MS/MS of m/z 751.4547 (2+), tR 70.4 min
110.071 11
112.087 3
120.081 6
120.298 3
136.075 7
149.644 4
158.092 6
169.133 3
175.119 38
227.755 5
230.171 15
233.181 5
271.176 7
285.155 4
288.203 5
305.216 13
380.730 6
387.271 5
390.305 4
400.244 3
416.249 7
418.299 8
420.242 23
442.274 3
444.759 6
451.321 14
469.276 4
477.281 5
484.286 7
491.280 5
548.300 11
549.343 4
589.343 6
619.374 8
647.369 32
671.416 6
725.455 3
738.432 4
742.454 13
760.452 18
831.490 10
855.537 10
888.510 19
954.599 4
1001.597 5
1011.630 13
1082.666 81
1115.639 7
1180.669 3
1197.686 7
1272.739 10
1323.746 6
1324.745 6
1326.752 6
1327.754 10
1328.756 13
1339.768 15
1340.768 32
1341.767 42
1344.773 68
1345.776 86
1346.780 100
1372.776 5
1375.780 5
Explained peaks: y_1 = 175.119 | y_2 = 288.203 | y_3 = 387.271 | y_6 = 671.416 | y_7 = 742.454 | y_8 = 855.537 | y_10 = 1011.630 | y_11 = 1082.666 | b_1 = 420.242 | b_2 = 491.280 | b_3 = 548.300 | b_4 = 647.369 | b_5 = 760.452 | b_6 = 831.490 | b_7 = 888.510 | b_8 = 1001.597 | b_9 = 1115.639 | y_1-17 = 158.092 | y_2-17 = 271.176 | y_4-17 = 484.286 | b_10-17 = 1197.686 | a_4 = 619.374 | GLN internal = 285.155 | R-17 immonium = 112.087 | whole tag = 305.216
Candidates:
#1 (tmtpro)-DAGVIAGLNVLR	99%
Modifications: a TMTpro tag on the N-terminus | Monoisotopic mass: 1500.8949 Da | Matched intensity: 39% | Bonds covered: 11 of 11 | Neutral mass: 1500.895 Da | Residues the ladder does not order: none

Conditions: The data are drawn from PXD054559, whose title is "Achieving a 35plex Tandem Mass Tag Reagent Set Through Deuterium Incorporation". Sample from Homo sapiens. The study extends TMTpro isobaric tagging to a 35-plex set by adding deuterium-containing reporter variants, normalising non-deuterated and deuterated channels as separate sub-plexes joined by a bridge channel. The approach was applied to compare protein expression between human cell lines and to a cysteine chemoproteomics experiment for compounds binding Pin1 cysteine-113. Conditions of this sample: material: cells. The digestion used trypsin. Fragmentation was done with HCD.